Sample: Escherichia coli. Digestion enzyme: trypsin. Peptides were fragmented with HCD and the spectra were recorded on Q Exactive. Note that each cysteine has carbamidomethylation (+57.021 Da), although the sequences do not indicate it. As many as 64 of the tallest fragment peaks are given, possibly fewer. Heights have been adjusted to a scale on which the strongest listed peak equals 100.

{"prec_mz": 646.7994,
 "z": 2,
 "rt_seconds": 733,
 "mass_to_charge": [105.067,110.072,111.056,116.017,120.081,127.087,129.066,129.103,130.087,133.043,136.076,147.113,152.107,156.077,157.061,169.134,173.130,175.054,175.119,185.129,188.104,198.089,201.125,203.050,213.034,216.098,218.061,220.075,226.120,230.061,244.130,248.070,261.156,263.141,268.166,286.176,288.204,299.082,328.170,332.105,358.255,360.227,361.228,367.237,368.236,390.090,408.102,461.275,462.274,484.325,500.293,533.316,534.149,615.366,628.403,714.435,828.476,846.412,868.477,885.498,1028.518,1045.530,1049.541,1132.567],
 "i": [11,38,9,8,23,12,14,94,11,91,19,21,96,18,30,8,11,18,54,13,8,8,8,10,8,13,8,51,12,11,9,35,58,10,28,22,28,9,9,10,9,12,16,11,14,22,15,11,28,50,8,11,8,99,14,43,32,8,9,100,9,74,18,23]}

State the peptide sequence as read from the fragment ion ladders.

For the precursor at m/z 646.7994 in charge state 2+, the neutral mass is 1291.584 Da.

y series, read from the C-terminus, beginning at water plus a proton (19.018):
y1 175.119: +156.101 = R
y2 288.204: +113.085 = L/I
y? 484.325: +196.121 = a gap that fits P + V (order open)
y? 615.366: +131.041 = M
y? 714.435: +99.069 = V
y? 828.476: +114.041 = N
y? 885.498: +57.022 = G
y? 1045.530: +160.032 = C(+57.02)
y? 1132.567: +87.037 = S
Final y -> MH+: 160.02 = C(+57.02)

b-ion series, N-terminus onward, starting at 1.007 (a proton):
b2 248.070: +247.063 = a gap that fits C(+57.02) + S (order open)
b3 408.102: +160.032 = C(+57.02)

Result: CSCGNVM{196.121}LR, incomplete where a mass is shown. Read L as L or I.

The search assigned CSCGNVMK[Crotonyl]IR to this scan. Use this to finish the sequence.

196.121 Da is K[Crotonyl], whose residues add up to 196.121.
Its calculated mass is 1291.584 Da, and the precursor gives 1291.584.

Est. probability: 90%
Fragment annotation: [(885.498, "y7"), (615.366, "y4"), (133.043, "a1"), (1045.530, "y8"), (175.119, "y1"), (220.075, "a2"), (484.325, "y3"), (714.435, "y5"), (248.070, "b2"), (828.476, "y6"), (288.204, "y2"), (1132.567, "y9"), (390.090, "b3-H2O"), (408.102, "b3"), (230.061, "b2-H2O"), (332.105, "int CGN"), (868.477, "y7-NH3"), (328.170, "int MK[Crotonyl]"), (218.061, "int CG")]